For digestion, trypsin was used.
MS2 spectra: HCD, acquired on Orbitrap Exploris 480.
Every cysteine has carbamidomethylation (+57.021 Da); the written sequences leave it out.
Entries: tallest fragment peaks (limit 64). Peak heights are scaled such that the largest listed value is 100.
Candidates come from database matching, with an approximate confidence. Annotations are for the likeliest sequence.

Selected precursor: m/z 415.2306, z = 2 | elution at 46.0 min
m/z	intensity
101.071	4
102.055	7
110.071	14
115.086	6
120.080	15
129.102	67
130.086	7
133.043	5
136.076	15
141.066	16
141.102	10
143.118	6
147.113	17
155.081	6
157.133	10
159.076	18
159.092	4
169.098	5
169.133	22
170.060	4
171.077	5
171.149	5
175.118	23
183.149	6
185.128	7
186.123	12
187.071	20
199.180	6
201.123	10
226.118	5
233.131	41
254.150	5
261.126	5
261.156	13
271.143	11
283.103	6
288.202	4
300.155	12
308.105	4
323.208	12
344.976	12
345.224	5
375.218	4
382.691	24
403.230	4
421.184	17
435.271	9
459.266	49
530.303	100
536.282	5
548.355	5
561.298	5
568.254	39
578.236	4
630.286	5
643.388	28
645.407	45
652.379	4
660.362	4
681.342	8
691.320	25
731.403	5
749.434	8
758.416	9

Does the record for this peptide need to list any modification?
No, none to report.

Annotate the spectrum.
| m/z | ion |
|---|---|
| 175.12 | y1 +R |
| 288.20 | y2 +I |
| 459.27 | y4 +GN |
| 530.30 | y5 +A |
| 643.39 | y6 +I |
| 758.42 | y7 +D |
| 187.07 | b2 +AD |
| 300.16 | b3 +I |
| 159.08 | a2 |

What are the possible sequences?
ADIAGNIR
Estimated confidence: high

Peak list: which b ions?
b2 and b3.